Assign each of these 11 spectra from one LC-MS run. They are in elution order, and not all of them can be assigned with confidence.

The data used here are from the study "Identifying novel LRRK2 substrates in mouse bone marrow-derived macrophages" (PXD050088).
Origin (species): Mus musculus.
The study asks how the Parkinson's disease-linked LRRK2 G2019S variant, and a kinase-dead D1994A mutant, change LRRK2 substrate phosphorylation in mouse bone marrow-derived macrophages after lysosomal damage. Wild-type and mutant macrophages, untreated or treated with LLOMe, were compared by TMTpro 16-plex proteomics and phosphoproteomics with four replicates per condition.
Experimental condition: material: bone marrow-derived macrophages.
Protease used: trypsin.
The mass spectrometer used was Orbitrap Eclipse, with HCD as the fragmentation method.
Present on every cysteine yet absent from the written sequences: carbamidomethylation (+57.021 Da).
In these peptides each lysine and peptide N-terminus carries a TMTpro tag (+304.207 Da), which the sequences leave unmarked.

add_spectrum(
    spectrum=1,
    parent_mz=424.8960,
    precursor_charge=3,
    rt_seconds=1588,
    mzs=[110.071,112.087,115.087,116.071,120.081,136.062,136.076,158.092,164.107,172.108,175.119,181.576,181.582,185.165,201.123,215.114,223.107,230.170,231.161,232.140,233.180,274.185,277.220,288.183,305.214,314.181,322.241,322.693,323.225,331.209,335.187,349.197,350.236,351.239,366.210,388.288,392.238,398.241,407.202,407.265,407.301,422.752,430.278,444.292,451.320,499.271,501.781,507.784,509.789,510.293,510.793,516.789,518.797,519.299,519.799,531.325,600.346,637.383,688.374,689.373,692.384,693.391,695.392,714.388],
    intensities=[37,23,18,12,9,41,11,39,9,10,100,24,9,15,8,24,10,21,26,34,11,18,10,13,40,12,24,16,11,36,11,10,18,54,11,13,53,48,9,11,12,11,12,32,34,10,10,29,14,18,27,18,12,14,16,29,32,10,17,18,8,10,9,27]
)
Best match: RNS[Phospho]SLVGR
Est. probability: 98%
Other candidates: none in contention
Mods: phosphorylation on S3
Chemical formula: C43[13C]7H91N16[15N]2O18P
Theoretical neutral mass: 1271.6672 Da
Explained intensity: 42%
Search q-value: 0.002
Residues whose order the peaks leave open: none
Annotation:
ion	m/z
imm. R-NH3	112.087
y1-NH3	158.092
y1	175.119
y2-NH3	215.114
b1++	231.161
y2	232.140
b2++	288.183
cleaved tag	305.214
y3-NH3	314.181
b3-H3PO4++	322.693
y3	331.209
b4-H3PO4++	366.210
prec-H3PO4+++	392.238
b5-H3PO4++	422.752
y4	444.292
y5	531.325
y6-H3PO4	600.346
y7-H3PO4	714.388

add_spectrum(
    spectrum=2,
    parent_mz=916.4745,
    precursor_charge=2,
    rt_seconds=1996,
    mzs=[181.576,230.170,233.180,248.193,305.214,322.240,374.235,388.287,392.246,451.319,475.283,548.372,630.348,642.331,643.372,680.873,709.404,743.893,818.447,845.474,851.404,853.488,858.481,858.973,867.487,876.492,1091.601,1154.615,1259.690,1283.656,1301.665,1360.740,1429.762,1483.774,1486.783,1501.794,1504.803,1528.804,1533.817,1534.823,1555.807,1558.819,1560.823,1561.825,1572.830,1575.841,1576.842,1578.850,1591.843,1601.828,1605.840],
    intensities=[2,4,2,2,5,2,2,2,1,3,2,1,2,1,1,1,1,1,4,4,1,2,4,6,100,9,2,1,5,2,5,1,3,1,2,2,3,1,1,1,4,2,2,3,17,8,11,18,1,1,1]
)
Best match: S[Phospho]TPAPREEEK
Est. probability: 85%
Other candidates: ST[Phospho]PAPREEEK 10%
Mods: phosphorylation on S1
Chemical formula: C63[13C]14H129N16[15N]4O28P
Theoretical neutral mass: 1830.9374 Da
Explained intensity: 48%
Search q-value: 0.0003
Residues whose order the peaks leave open: P3-A4, P5-E7
Annotation for the first candidate:
ion	m/z
cleaved tag	305.214
y1	451.319
b2-H3PO4	475.283
y8++	630.348
b4-H3PO4	643.372
y9++	680.873
y3	709.404
prec-H3PO4++	867.487
y6	1091.601
b8-H3PO4	1154.615
y8	1259.690
b9-H3PO4	1283.656
y9	1360.740

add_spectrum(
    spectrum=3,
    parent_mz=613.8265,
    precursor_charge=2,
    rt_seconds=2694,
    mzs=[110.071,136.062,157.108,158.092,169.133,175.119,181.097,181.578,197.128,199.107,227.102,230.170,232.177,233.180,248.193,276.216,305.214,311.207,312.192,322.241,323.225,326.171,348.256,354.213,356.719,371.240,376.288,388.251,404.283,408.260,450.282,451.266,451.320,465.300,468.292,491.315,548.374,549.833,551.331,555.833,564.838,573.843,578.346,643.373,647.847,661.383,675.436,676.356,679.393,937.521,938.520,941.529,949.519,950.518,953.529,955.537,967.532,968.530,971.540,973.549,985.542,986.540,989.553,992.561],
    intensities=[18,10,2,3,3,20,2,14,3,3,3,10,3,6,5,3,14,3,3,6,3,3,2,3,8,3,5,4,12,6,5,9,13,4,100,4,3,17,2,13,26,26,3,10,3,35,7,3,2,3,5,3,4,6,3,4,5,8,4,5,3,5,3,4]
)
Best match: VSST[Phospho]PPVR
Est. probability: 99%
Other candidates: none in contention
Mods: phosphorylation on T4
Chemical formula: C44[13C]7H89N12[15N]2O18P
Theoretical neutral mass: 1225.6392 Da
Explained intensity: 47%
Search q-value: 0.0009
Residues whose order the peaks leave open: P6-V7
Annotation:
ion	m/z
y1-H2O	157.108
y1-NH3	158.092
int. PV-CO	169.133
y1	175.119
int. PV	197.128
cleaved tag	305.214
y3-NH3	354.213
y3	371.240
a1	376.288
b1	404.283
y4-H2O	450.282
y4-NH3	451.266
y4	468.292
b2	491.315
y5-H3PO4	551.331
prec-H3PO4++	564.838
b3	578.346
b4-H3PO4	661.383

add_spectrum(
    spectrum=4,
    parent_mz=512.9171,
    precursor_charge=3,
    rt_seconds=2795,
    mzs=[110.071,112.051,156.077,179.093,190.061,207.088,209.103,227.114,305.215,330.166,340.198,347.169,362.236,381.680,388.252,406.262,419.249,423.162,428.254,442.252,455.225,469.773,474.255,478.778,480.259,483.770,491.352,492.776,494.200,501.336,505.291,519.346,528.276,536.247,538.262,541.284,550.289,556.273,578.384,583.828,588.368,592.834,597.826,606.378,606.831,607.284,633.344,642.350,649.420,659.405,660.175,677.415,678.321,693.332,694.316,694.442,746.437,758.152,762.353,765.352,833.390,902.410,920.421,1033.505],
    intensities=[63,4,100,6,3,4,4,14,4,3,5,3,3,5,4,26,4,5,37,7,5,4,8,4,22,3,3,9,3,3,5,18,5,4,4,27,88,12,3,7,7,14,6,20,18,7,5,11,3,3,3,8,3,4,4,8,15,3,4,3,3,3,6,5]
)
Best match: TLSAS[Phospho]HTDLAH
Est. probability: 99%
Other candidates: none in contention
Mods: phosphorylation on S5
Chemical formula: C56[13C]7H103N16[15N]2O24P
Theoretical neutral mass: 1535.7306 Da
Explained intensity: 72%
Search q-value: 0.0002
Residues whose order the peaks leave open: none
Annotation:
ion	m/z
imm. H	110.071
y1	156.077
y2-H2O	209.103
y2	227.114
cleaved tag	305.215
int. TDL	330.166
y3	340.198
y6++	347.169
y7-H3PO4++	381.680
b1	406.262
b6-H3PO4++	442.252
y4	455.225
prec-H3PO4+++	480.259
a2	491.352
b7-H3PO4++	492.776
b2-H2O	501.336
b2	519.346
y5-H2O	538.262
b8-H3PO4++	550.289
y5	556.273
a3	578.384
b3-H2O	588.368
b3	606.378
b9-H3PO4++	606.831
b10-H3PO4++	642.350
a4	649.420
b4-H2O	659.405
b4	677.415
y6	693.332
b5-H3PO4	746.437
y7-H3PO4	762.353
y8-H3PO4	833.390
y9-H3PO4	920.421
y10-H3PO4	1033.505

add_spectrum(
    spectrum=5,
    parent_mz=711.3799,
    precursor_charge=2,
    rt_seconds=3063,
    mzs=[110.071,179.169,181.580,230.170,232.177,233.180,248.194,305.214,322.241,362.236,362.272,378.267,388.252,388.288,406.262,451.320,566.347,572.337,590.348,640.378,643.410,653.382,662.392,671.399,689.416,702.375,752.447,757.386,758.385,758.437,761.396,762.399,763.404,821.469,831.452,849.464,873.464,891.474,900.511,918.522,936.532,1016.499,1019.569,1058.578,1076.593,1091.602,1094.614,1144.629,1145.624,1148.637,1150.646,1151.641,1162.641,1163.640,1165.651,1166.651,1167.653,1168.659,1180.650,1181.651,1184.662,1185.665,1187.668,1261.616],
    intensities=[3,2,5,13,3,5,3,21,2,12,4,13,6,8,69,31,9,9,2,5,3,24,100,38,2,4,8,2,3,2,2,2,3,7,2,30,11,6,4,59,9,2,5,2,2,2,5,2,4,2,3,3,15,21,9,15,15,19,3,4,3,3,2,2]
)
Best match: TPS[Phospho]VSDK
Est. probability: 95%
Other candidates: none in contention
Mods: phosphorylation on S3
Chemical formula: C46[13C]14H103N10[15N]4O22P
Theoretical neutral mass: 1420.7460 Da
Explained intensity: 59%
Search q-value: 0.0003
Residues whose order the peaks leave open: P2-S3
Annotation:
ion	m/z
cleaved tag	305.214
a1	378.267
b1	406.262
y1	451.320
y2	566.347
b3-H3PO4	572.337
y3	653.382
prec-H3PO4++	662.392
b4-H3PO4	671.399
prec-H2O++	702.375
y4	752.447
b5-H3PO4	758.437
y5-H3PO4	821.469
b6-H3PO4	873.464
y6-H3PO4	918.522
y6	1016.499

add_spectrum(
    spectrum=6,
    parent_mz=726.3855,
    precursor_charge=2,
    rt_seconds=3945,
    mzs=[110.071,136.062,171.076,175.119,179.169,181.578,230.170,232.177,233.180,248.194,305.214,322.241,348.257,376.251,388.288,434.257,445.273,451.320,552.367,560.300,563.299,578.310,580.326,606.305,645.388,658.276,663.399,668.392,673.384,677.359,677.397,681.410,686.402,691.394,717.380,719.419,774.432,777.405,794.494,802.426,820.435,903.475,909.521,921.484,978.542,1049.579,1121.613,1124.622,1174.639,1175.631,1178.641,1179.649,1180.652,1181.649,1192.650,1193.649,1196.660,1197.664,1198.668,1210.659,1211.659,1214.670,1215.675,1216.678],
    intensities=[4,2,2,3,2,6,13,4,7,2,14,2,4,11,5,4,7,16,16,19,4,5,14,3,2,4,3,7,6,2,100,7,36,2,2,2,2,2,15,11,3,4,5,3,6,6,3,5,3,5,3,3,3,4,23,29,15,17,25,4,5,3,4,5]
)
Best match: AS[Phospho]DLETK
Est. probability: 99%
Other candidates: none in contention
Mods: phosphorylation on S2
Chemical formula: C47[13C]14H105N10[15N]4O23P
Theoretical neutral mass: 1450.7566 Da
Explained intensity: 45%
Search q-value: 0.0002
Residues whose order the peaks leave open: none
Annotation:
ion	m/z
cleaved tag	305.214
a1	348.257
b1	376.251
b2-H3PO4	445.273
y1	451.320
y2	552.367
b3-H3PO4	560.300
b3	658.276
y3-H2O	663.399
b4-H3PO4	673.384
prec-H3PO4++	677.397
y3	681.410
prec-H2O++	717.380
y4	794.494
b5-H3PO4	802.426
b6-H3PO4	903.475
y5	909.521
y6-H3PO4	978.542

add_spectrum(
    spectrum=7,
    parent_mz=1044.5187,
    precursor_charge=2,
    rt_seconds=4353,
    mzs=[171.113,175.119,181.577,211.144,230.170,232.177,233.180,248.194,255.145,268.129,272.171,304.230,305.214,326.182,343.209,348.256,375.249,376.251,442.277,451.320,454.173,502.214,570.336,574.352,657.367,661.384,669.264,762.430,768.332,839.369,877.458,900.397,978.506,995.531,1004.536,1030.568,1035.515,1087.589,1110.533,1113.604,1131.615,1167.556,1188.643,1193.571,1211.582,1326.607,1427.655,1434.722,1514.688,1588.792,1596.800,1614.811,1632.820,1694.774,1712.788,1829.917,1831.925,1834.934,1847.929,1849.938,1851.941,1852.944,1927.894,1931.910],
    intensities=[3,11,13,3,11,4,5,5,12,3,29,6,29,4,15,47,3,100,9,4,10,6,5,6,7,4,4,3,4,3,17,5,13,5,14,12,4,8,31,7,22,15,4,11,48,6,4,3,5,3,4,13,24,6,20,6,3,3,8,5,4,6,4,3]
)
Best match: APTSTDTPIY[Phospho]SQVAPR
Est. probability: 98%
Other candidates: none in contention
Mods: phosphorylation on Y10
Chemical formula: C82[13C]7H144N21[15N]2O32P
Theoretical neutral mass: 2087.0261 Da
Explained intensity: 68%
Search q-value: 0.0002
Residues whose order the peaks leave open: P2-T3, P8-I9
Annotation:
ion	m/z
int. VA	171.113
y1	175.119
int. PI	211.144
y2-NH3	255.145
y2	272.171
cleaved tag	305.214
y3-NH3	326.182
y3	343.209
a1	348.256
b1	376.251
y4	442.277
int. PIY[Phospho]	454.173
int. PTSTD	502.214
y5	570.336
b3	574.352
y6	657.367
b4	661.384
int. PIY[Phospho]SQ	669.264
b5	762.430
int. PIY[Phospho]SQV	768.332
b6	877.458
y7	900.397
b7	978.506
prec-H3PO4++	995.531
prec-H2O++	1035.515
y9	1110.533
b9	1188.643
y10-H2O	1193.571
y10	1211.582
y11	1326.607
y12	1427.655
y13	1514.688
y15-H2O	1694.774
y15	1712.788

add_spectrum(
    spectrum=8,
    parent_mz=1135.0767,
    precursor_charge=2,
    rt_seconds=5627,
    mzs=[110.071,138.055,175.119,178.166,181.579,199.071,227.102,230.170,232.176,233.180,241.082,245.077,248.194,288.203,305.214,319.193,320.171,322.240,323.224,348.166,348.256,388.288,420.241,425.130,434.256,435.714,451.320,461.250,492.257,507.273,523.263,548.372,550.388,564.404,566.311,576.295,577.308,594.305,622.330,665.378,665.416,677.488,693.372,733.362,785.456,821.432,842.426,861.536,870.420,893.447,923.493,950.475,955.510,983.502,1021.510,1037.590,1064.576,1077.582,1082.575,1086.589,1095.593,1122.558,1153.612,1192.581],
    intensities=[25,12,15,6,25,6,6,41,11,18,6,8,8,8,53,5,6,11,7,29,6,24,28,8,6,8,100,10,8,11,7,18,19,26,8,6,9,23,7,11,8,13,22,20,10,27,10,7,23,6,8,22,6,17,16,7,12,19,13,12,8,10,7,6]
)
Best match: DSSVQEATSTS[Phospho]DILK
Est. probability: 70%
Other candidates: DSSVQEATS[Phospho]TSDILK 20%; DSSVQEATST[Phospho]SDILK 10%
Annotation for the first candidate:
ion	m/z
cleaved tag	305.214
b1	420.241
y1	451.320
b2	507.273
y2	564.404
a3	566.311
b3-H2O	576.295
b3	594.305
a4	665.378
y3	677.488
b4	693.372
b5	821.432
y5-H3PO4	861.536
b6	950.475
b7	1021.510
b8	1122.558

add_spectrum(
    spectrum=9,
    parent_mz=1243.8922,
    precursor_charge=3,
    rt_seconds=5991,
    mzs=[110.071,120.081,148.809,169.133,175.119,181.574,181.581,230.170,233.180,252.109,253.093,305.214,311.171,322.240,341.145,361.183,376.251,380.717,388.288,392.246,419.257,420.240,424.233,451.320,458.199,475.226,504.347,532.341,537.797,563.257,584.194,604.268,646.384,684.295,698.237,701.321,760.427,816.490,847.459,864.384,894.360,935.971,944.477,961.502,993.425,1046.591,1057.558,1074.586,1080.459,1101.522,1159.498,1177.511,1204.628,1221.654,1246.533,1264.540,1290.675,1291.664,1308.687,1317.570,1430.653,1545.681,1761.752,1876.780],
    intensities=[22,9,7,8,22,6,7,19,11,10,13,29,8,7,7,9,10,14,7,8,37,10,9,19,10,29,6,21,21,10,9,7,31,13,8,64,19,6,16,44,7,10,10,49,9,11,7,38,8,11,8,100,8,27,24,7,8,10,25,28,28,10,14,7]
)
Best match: NLNNSNLFSPVNHDSEDLAS[Phospho]PSEYPENGER
Est. probability: 99%
Other candidates: none in contention
Mods: phosphorylation on S20
Chemical formula: C148[13C]7H235N42[15N]2O61P
Theoretical neutral mass: 3728.6552 Da
Explained intensity: 81%
Residues whose order the peaks leave open: P10-D14, S15-D17, L18-S20, G28-E29
Annotation:
ion	m/z
imm. H	110.071
imm. F	120.081
y1	175.119
int. NH	252.109
int. HD	253.093
cleaved tag	305.214
int. PVN	311.171
int. PEN	341.145
y3	361.183
b1	419.257
y4-NH3	458.199
y4	475.226
a2	504.347
b2	532.341
int. PVNHD	563.257
y5	604.268
b3	646.384
y6-NH3	684.295
y6	701.321
b4	760.427
b5	847.459
y7	864.384
b14++	935.971
b6-NH3	944.477
b6	961.502
y8	993.425
a7	1046.591
b7-NH3	1057.558
b7	1074.586
y9	1080.459
b17++	1101.522
y10-H2O	1159.498
y10	1177.511
b8-NH3	1204.628
b8	1221.654
y11-H3PO4	1246.533
b9-H2O	1290.675
b9-NH3	1291.664
b9	1308.687
y12-H3PO4	1317.570
y13-H3PO4	1430.653
y14-H3PO4	1545.681
y16-H3PO4	1761.752
y17-H3PO4	1876.780

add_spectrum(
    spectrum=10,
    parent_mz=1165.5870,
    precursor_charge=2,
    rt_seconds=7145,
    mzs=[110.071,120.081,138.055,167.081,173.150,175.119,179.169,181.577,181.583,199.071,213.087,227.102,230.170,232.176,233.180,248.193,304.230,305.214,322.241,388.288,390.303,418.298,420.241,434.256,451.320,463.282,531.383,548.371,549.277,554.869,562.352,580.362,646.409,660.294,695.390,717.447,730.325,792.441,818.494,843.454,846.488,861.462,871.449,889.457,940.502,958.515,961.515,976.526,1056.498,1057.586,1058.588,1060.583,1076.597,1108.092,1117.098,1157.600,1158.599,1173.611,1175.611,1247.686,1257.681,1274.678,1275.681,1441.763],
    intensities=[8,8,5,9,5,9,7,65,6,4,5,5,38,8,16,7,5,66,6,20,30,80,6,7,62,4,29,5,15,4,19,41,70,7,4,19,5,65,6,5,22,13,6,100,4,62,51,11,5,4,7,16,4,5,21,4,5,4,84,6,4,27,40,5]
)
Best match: LLDAEDVDVPS[Phospho]PDEK
Est. probability: 99%
Other candidates: none in contention
Mods: phosphorylation on S11
Chemical formula: C86[13C]14H163N18[15N]4O38P
Theoretical neutral mass: 2329.1587 Da
Explained intensity: 64%
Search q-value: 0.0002
Residues whose order the peaks leave open: P10-S11
Annotation:
ion	m/z
int. PD	213.087
cleaved tag	305.214
a1	390.303
b1	418.298
y1	451.320
b2	531.383
y2-H2O	562.352
y2	580.362
b3	646.409
y3	695.390
b4	717.447
y4	792.441
a5	818.494
b5	846.488
y5-H3PO4	861.462
y6-H3PO4	958.515
b6	961.515
y6	1056.498
y7-H3PO4	1057.586
b7	1060.583
b8-H2O	1157.600
b8-H2O isotope	1158.599
b8	1175.611
b9	1274.678
b9 isotope	1275.681

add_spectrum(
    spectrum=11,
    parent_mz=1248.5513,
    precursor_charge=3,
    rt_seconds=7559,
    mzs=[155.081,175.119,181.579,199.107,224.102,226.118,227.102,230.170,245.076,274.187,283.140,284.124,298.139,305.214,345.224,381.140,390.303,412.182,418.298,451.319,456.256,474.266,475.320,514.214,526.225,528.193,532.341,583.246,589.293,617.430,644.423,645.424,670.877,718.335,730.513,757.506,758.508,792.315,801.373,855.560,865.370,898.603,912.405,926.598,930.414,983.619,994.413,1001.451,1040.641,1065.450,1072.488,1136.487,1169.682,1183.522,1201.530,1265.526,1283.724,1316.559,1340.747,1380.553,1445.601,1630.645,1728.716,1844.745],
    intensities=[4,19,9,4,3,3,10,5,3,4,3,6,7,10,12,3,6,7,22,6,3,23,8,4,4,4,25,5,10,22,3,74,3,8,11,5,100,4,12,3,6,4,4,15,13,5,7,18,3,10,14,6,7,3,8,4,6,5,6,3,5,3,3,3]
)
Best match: LGGLLPAGGENGPEATDVS[Phospho]DEDEAAEM[Oxidation]EDEAVR
Est. probability: 65%
Other candidates: LGGLLPAGGENGPEAT[Phospho]DVSDEDEAAEM[Oxidation]EDEAVR 30%
Annotation for the first candidate:
ion	m/z
int. GP	155.081
y1	175.119
int. PE-CO	199.107
int. PAG	226.118
int. PE	227.102
int. DE	245.076
y2	274.187
int. PAGG	283.140
int. GPE	284.124
int. PEA	298.139
cleaved tag	305.214
y3	345.224
a1	390.303
int. PAGGE	412.182
b1	418.298
y4-H2O	456.256
y4	474.266
b2	475.320
int. PEATD	514.214
int. PAGGEN	526.225
b3	532.341
y5	589.293
a4	617.430
b4	645.424
y6	718.335
a5	730.513
b5	758.508
y7-CH4SO	801.373
b6	855.560
y7	865.370
a7	898.603
b7	926.598
y8-CH4SO	930.414
b8	983.619
y8	994.413
y9-CH4SO	1001.451
b9	1040.641
y9	1065.450
y10-CH4SO	1072.488
y10	1136.487
b10	1169.682
y11-CH4SO	1201.530
y11	1265.526
b11	1283.724
y12-CH4SO	1316.559
b12	1340.747
y12	1380.553
y13-CH4SO	1445.601